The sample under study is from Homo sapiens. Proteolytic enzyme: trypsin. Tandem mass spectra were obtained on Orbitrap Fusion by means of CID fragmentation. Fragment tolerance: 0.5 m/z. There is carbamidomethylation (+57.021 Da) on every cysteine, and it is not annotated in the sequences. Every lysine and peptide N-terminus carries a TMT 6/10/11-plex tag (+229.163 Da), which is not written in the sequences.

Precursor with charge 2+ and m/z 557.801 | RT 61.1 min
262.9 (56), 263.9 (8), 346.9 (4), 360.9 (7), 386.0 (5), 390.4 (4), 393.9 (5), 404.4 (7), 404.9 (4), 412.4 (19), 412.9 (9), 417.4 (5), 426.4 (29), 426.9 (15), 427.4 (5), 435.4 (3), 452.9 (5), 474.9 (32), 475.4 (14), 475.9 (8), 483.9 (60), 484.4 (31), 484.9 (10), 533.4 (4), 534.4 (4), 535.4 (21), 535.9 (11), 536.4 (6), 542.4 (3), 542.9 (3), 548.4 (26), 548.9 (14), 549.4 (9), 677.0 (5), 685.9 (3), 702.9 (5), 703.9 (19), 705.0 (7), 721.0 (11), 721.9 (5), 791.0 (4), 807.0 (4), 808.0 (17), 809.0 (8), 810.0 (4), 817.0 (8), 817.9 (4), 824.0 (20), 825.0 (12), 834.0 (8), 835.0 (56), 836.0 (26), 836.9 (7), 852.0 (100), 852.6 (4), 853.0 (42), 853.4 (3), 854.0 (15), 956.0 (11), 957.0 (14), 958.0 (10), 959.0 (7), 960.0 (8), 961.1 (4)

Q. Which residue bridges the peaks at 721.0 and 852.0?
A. With a residue mass of 131.0, methionine (M) matches the gap of 131.0.

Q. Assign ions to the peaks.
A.
262.9: y2
393.9: y3
386.0: b1
721.0: b4
852.0: b5
474.9: b6^2+
548.4: precursor-H2O^2+
721.9: b4 13C

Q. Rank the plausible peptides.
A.
- RFSTMPF - 85%

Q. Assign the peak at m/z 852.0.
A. The signal at m/z 852.0 is annotated b5: the first 5 residues (RFSTM), charge 1+.

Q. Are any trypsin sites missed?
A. Yes: after R1 (1 in all).

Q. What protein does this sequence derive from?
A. Collagen alpha-2(IV) chain (COL4A2, P08572), residues 1540 to 1546; the same sequence is also encoded elsewhere (other genes: 2).